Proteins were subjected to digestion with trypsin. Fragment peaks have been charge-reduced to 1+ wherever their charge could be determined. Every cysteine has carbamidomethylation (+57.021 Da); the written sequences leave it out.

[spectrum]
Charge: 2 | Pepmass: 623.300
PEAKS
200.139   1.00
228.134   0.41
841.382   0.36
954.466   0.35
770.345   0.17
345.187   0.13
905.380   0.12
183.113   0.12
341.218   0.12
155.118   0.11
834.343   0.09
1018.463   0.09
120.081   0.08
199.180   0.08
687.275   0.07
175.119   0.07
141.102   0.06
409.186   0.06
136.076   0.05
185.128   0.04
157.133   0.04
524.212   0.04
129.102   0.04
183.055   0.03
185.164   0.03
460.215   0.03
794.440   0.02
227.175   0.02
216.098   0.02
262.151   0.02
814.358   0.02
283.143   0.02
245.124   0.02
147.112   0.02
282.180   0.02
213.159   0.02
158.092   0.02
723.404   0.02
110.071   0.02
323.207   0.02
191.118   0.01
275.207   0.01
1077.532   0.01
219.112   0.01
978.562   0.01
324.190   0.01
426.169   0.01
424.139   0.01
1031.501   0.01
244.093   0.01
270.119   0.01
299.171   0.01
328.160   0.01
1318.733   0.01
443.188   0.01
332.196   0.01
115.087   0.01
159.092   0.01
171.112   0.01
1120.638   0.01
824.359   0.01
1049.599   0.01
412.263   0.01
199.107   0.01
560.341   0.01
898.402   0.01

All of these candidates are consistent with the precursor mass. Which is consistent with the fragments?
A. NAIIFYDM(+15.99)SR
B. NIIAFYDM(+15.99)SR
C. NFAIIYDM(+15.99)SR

Option B: NIIAFYDM(+15.99)SR.

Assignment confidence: high, 99%
Ion assignments:
120.081: imm. F
136.076: imm. Y
157.133: internal-IA-28
158.092: y1-17
175.119: y1
185.128: internal-IA
191.118: internal-AF-28
199.180: internal-II-28
200.139: a2
219.112: internal-AF
227.175: internal-II
228.134: b2
245.124: y2-17
262.151: y2
323.207: b3-18
324.190: b3-17
332.196: internal-IAF
341.218: b3
345.187: y3-64
409.186: y3
460.215: y4-64
524.212: y4
687.275: y5
770.345: y6-64
834.343: y6
841.382: y7-64
905.380: y7
954.466: y8-64
1018.463: y8